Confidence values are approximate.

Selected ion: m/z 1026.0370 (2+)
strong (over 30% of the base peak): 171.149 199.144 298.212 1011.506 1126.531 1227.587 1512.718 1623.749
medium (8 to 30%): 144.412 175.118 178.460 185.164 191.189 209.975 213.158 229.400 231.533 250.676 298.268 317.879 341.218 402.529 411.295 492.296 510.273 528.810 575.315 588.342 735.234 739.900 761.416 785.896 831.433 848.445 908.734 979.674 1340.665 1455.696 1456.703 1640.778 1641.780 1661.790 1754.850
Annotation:
- b2, 199.144
- b3, 298.212
- y14, 1512.718
- y11, 1227.587
- y9, 1011.506
- y15-NH3, 1623.749
- a2, 171.149
- y10, 1126.531
- y15 isotope, 1641.780
- y8, 848.445
- y15, 1640.778
- y13 isotope, 1456.703
- y12, 1340.665
- VI-CO internal, 185.164
- y13, 1455.696
- y5, 575.315
- b4, 411.295
- VI internal, 213.158
- y7, 761.416
- VIQ internal, 341.218
- y1, 175.118
Proposed peptide: VVVIQGDITDYSSVLEASR
Match confidence: confident, 99%
PTMs: none | Molecular formula: C89H147N23O32 | Mass error: +0.6 ppm | Explained intensity: 74% | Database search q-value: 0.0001 | Neutral mass: 2050.059 Da

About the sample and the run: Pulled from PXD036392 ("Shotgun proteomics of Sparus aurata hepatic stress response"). Organism: Sparus aurata. Protein cleavage by trypsin. MS instrument: Q Exactive.